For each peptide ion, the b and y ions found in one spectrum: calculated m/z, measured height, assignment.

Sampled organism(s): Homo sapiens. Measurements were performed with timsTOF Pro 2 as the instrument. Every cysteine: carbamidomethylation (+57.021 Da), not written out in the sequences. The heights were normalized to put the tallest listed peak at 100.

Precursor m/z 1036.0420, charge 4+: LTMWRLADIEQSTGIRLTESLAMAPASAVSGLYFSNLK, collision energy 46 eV
608.340=54 <y5>
727.388=82 <y14++>
771.404=76 <y6>
773.390=95 <b13++>
941.509=40 <y8>
987.508=83 <b8>
1028.541=21 <y9>
1127.609=52 <y10>
1151.597=64 <b20++>
1198.647=52 <y11>
1208.139=79 <b21++>
1243.657=74 <b22++>
1285.679=42 <y12>
1309.177=100 <b23++>
1344.696=57 <b24++>
1356.716=37 <y13>
1453.769=42 <y14>

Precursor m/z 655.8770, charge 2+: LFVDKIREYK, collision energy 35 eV
261.160=95 <b2>
310.176=65 <y2>
439.219=28 <y3>
475.255=5 <b4>
595.320=53 <y4>
603.350=25 <b5>
708.404=100 <y5>
716.434=35 <b6>
836.499=55 <y6>
872.535=15 <b7>
951.526=89 <y7>
1001.578=36 <b8>
1050.594=63 <y8>
1164.641=12 <b9>
1197.663=34 <y9>

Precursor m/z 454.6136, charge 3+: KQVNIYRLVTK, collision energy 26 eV
248.160=57 <y2>
257.161=57 <b2>
390.242=32 <y6++>
451.764=49 <b7++>
470.272=44 <b4>
503.806=36 <y8++>
508.306=46 <b8++>
553.340=87 <y9++>
557.840=69 <b9++>
583.356=39 <b5>
608.364=85 <b10++>
616.414=39 <y5>
617.369=100 <y10++>
779.477=79 <y6>
892.561=7 <y7>
1006.604=11 <y8>
1105.673=39 <y9>

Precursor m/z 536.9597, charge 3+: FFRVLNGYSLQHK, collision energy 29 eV
284.172=59 <y2>
332.202=5 <b5++>
388.208=48 <y6++>
389.224=33 <b6++>
412.230=65 <y3>
416.719=50 <y7++>
451.245=42 <b3>
473.741=36 <y8++>
525.314=100 <y4>
542.782=56 <b9++>
550.314=53 <b4>
599.324=4 <b10++>
612.346=94 <y5>
657.867=15 <y11++>
663.398=64 <b5>
731.402=63 <y12++>
731.883=57 <b12++>
775.410=48 <y6>
777.441=34 <b6>
832.431=13 <y7>
834.462=71 <b7>
946.474=23 <y8>
997.525=24 <b8>
1084.557=16 <b9>
1197.641=29 <b10>
1325.700=24 <b11>

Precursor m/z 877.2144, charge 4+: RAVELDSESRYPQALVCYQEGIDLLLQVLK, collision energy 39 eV
359.265=70 <y3>
487.324=51 <y4>
527.847=55 <y9++>
569.341=13 <b5>
572.291=63 <b10++>
600.408=26 <y5>
653.823=52 <b11++>
684.367=40 <b6>
684.909=65 <y12++>
713.492=48 <y6>
766.379=59 <b13++>
801.897=95 <b14++>
826.576=37 <y7>
858.439=72 <b15++>
907.973=65 <b16++>
941.603=55 <y8>
987.989=40 <b17++>
1054.687=41 <y9>
1069.520=100 <b18++>
1111.708=50 <y10>
1133.550=35 <b19++>
1198.071=42 <b20++>
1226.582=48 <b21++>
1240.751=49 <y11>
1368.810=29 <y12>
1397.179=42 <b24++>
1531.873=21 <y13>

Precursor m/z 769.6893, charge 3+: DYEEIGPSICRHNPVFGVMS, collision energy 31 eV
237.090=22 <y2>
279.098=35 <b2>
408.140=22 <b3>
537.183=81 <b4>
540.249=38 <y5>
650.267=38 <b5>
707.288=46 <b6>
736.370=22 <y7>
786.349=38 <b13++>
800.890=68 <y14++>
829.401=100 <y15++>
834.875=38 <b14++>
850.413=22 <y8>
884.410=32 <b15++>
885.943=56 <y16++>
950.464=69 <y17++>
957.944=35 <b16++>
986.455=56 <b17++>
987.472=31 <y9>
1014.985=96 <y18++>
1035.989=57 <b18++>
1101.509=30 <b19++>
1571.691=20 <b13>

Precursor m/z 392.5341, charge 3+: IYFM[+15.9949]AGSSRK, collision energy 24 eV
303.172=49 <y6++>
376.690=38 <y7++>
424.223=35 <b3>
450.224=29 <y8++>
477.278=41 <y4>
531.755=57 <y9++>
534.299=76 <y5>
605.337=100 <y6>
752.372=43 <y7>
899.440=17 <y8>

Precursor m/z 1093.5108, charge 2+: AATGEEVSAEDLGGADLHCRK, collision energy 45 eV
463.245=56 <y3>
713.388=66 <y5>
1060.443=71 <b11>
1126.579=100 <y10>
1241.606=20 <y11>
1370.648=71 <y12>

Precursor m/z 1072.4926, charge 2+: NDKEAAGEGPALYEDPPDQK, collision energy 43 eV
275.171=100 <y2>
487.215=62 <b4>
558.252=59 <b5>
584.304=97 <y5>
629.289=22 <b6>
686.310=52 <b7>
699.331=43 <y6>
815.353=66 <b8>
872.374=84 <b9>
991.437=45 <y8>
1175.558=54 <y10>
1329.632=36 <y12>
1445.654=32 <b14>
1458.675=66 <y13>
1515.696=35 <y14>
1560.681=34 <b15>

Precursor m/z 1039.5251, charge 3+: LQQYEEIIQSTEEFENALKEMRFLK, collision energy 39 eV
370.208=40 <b3>
694.407=78 <y5>
763.413=74 <y12++>
791.357=35 <b6>
904.441=70 <b7>
986.496=42 <y16++>
1017.525=100 <b8>
1107.067=39 <y18++>
1145.584=48 <b9>
1292.652=82 <y21++>
1374.183=35 <y22++>
1438.213=63 <y23++>

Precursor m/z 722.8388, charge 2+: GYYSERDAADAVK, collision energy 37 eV
384.155=79 <b3>
432.245=60 <y4>
574.320=51 <y6>
689.346=38 <y7>
756.331=53 <b6>
845.448=69 <y8>
871.358=31 <b7>
974.490=100 <y9>
1013.432=67 <b9>
1061.522=46 <y10>
1128.459=47 <b10>
1199.496=59 <b11>
1298.565=45 <b12>

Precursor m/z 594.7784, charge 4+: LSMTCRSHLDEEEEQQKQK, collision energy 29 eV
531.325=96 <y4>
601.276=51 <b10++>
645.794=46 <y10++>
659.383=34 <y5>
702.336=98 <y11++>
730.319=11 <b12++>
749.343=100 <b6>
794.840=53 <b13++>
836.375=5 <b7>
923.391=42 <b15++>
973.434=89 <b8>
987.420=34 <b16++>
1175.554=61 <y9>